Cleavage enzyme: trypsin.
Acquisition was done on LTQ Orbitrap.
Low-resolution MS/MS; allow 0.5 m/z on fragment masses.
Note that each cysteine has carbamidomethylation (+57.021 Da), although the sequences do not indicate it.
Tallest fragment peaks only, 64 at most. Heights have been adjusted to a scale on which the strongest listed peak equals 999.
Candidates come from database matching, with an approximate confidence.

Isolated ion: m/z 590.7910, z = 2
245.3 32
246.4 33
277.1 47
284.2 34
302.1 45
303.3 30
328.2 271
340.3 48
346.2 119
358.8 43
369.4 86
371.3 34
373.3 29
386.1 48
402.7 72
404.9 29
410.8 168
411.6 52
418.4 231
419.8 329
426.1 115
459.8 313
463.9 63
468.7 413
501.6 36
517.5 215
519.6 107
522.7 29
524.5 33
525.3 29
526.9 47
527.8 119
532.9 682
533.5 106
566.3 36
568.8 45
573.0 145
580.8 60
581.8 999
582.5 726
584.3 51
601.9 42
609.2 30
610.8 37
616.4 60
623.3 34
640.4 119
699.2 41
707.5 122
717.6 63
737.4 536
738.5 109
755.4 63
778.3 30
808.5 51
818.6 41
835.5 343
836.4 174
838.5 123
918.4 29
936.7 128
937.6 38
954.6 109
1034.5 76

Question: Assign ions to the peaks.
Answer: 245.3 [b2], 328.2 [b3-H2O], 346.2 [b3], 369.4 [y7-H3PO4++], 418.4 [y7++], 419.8 [y8-H3PO4++], 517.5 [y9++], 566.3 [y4-H2O], 581.8 [p-H2O++], 584.3 [y4], 640.4 [y6-H3PO4], 737.4 [y7-H3PO4], 778.3 [b7], 808.5 [b8-H3PO4], 835.5 [y7], 836.4 [y7 13C], 838.5 [y8-H3PO4], 936.7 [y8 or b9-H3PO4], 1034.5 [b9]

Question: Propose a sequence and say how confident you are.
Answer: FPTPPGT(+79.97)QKK 99%

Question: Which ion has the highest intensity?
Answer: What appears at m/z 581.8 is p-H2O++, namely the whole peptide after loss of water.

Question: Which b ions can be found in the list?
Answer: b2, b3, b7 and b9.

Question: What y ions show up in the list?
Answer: y4, y7 and y9.